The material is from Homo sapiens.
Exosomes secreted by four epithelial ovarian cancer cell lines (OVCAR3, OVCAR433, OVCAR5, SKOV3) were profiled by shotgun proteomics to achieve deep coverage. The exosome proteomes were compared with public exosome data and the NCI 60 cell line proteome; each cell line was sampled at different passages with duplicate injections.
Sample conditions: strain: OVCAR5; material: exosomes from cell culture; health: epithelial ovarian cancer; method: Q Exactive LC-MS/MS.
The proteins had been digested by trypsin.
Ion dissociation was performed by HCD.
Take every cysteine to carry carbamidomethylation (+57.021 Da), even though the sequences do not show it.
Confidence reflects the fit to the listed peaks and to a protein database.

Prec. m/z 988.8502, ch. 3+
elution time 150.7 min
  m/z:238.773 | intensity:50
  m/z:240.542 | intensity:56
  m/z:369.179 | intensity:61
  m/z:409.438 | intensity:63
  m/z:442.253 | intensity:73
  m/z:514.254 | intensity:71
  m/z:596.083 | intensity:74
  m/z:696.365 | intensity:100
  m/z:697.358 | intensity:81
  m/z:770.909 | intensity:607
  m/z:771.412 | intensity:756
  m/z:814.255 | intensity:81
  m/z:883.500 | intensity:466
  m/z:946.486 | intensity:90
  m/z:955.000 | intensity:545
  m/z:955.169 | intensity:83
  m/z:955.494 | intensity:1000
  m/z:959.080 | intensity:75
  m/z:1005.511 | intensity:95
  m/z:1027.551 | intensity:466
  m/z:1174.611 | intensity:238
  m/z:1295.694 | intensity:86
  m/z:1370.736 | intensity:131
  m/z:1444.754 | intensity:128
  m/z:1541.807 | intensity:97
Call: ALEEALSIQTPPSSPPTAFGSPEGAGALLR
Estimated confidence: possible
Peaks accounted for: 883.50 (y9), 442.25 (y9²⁺), 1027.55 (y11), 1174.61 (y12), 770.91 (y16²⁺), 955.00 (y20²⁺), 1005.51 (y21²⁺), 514.25 (b5), 955.49 (b9), 946.49 (y20-NH3²⁺), 696.37 (b7-H2O), 369.18 (internal PPSS), 771.41 (y16²⁺ isotope)